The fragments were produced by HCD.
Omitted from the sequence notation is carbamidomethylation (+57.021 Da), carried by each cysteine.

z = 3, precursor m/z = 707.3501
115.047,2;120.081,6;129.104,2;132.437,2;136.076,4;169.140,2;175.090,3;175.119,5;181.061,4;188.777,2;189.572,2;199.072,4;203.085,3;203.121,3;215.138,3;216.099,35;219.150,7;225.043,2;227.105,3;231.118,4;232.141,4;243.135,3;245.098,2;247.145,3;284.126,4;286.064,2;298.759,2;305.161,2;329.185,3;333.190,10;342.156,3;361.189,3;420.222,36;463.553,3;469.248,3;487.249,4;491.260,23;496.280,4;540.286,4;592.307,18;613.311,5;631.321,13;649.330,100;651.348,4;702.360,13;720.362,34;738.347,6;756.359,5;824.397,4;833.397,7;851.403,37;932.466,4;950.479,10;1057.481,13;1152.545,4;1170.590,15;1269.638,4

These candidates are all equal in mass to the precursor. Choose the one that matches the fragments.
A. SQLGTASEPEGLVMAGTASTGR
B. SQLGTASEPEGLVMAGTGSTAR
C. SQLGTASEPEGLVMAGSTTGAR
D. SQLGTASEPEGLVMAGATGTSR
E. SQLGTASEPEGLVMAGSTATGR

A.

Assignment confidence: firm
Interpreted peaks: 175.119 [y(1)] | 232.141 [y(2)] | 333.190 [y(3)] | 420.222 [y(4)] | 491.260 [y(5)] | 592.307 [y(6)] | 649.330 [y(7)] | 720.362 [y(8)] | 851.403 [y(9)] | 950.479 [y(10)] | 216.099 [b(2)] | 329.185 [b(3)] | 487.249 [b(5)] | 1057.481 [b(11)] | 1269.638 [b(13)] | 631.321 [y(7)-H2O] | 702.360 [y(8)-H2O] | 833.397 [y(9)-H2O] | 932.466 [y(10)-H2O] | 199.072 [b(2)-NH3] | 469.248 [b(5)-H2O] | 540.286 [b(6)-H2O] | 756.359 [b(8)-H2O] | 1152.545 [b(12)-H2O] | 175.090 [internal MA-CO] | 203.085 [internal MA] | 203.121 [internal VM-CO] | 227.105 [internal EP] | 231.118 [internal VM] | 284.126 [internal PEG] | 496.280 [internal PEGLV]